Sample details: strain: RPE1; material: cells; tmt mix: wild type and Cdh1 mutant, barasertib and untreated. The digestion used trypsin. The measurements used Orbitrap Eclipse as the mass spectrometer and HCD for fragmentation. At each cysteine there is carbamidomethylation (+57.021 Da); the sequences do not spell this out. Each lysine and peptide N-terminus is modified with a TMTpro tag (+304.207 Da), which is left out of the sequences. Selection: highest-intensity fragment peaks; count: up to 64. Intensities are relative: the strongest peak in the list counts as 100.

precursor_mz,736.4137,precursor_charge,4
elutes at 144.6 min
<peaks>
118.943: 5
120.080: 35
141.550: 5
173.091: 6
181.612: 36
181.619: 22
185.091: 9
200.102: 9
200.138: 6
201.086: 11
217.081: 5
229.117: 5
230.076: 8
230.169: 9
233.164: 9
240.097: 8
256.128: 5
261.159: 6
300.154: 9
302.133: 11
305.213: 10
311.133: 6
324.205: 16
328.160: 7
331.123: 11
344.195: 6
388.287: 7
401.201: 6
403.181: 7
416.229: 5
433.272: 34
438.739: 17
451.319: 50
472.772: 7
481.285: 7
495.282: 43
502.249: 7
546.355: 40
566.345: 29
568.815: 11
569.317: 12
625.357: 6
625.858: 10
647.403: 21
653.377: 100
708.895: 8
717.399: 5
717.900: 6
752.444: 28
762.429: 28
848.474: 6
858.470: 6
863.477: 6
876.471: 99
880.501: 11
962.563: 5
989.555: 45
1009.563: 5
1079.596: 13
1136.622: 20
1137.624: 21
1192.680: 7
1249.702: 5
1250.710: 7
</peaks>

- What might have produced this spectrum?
  QITDNIFLTTAEVIAQQVSDK
Match probability: 99%

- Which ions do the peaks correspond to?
  451.319 -> y1, 566.345 -> y2, 653.377 -> y3, 752.444 -> y4, 880.501 -> y5, 1079.596 -> y7, 1192.680 -> y8, 433.272 -> b1, 546.355 -> b2, 647.403 -> b3, 762.429 -> b4, 876.471 -> b5, 989.555 -> b6, 1136.622 -> b7, 1249.702 -> b8, 863.477 -> y5-NH3, 848.474 -> a5, 173.091 -> int(TA), 200.102 -> int(AQ), 201.086 -> int(AE), 217.081 -> int(TD), 229.117 -> int(EV), 230.076 -> int(DN), 233.164 -> int(IF-CO), 261.159 -> int(IF), 300.154 -> int(AEV), 302.133 -> int(TAE), 328.160 -> int(AQQ), 331.123 -> int(TDN), 401.201 -> int(TAEV), 403.181 -> int(TTAE), 120.080 -> imm(F), 305.213 -> whole tag, 1137.624 -> b7 iso1, 1250.710 -> b8 iso1

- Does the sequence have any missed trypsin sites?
  No missed sites.

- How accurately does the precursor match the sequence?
  Error 0.0 ppm vs. calculated m/z 736.4137.

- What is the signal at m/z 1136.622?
  At m/z 1136.622 the ion is b7, which denotes the first 7 residues (QITDNIF), charge 1+.